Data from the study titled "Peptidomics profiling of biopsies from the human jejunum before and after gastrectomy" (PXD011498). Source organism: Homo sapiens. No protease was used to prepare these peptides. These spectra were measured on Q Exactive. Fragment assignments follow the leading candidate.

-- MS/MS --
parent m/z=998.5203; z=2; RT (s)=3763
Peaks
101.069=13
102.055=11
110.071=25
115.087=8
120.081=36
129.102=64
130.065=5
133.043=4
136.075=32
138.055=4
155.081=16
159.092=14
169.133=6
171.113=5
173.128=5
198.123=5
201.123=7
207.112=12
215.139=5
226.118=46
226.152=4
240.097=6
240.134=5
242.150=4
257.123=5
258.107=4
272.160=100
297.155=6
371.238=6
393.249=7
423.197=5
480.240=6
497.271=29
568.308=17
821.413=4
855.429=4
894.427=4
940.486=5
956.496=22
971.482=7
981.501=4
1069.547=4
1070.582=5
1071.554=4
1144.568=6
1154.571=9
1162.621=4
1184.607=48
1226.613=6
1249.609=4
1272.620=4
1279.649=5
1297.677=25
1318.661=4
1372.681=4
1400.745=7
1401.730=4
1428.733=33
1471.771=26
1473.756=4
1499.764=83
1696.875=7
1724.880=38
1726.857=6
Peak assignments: 272.160 -> y3 | 497.271 -> y5 | 568.308 -> y6 | 1696.875 -> y16 | 956.496 -> b8 | 1184.607 -> b10 | 1297.677 -> b11 | 1428.733 -> b12 | 1499.764 -> b13 | 1724.880 -> b15 | 480.240 -> y5-NH3 | 1471.771 -> a13 | 155.081 -> internal PG | 173.128 -> internal LS-CO | 198.123 -> internal PQ-CO | 201.123 -> internal LS | 226.118 -> internal PQ | 297.155 -> internal APQ | 159.092 -> imm. W
Candidate peptides:
1. WLARNLSDIDLMAPQPGV 0.90
Molecular formula: C89H142N24O26S
Calculated mass: 1995.0248 Da
Protein match: Mitochondrial import receptor subunit TOM6 homolog (TOMM6, Q96B49)
Protein positions: 57-74
Organism: Homo sapiens
Measured neutral mass: 1995.026 Da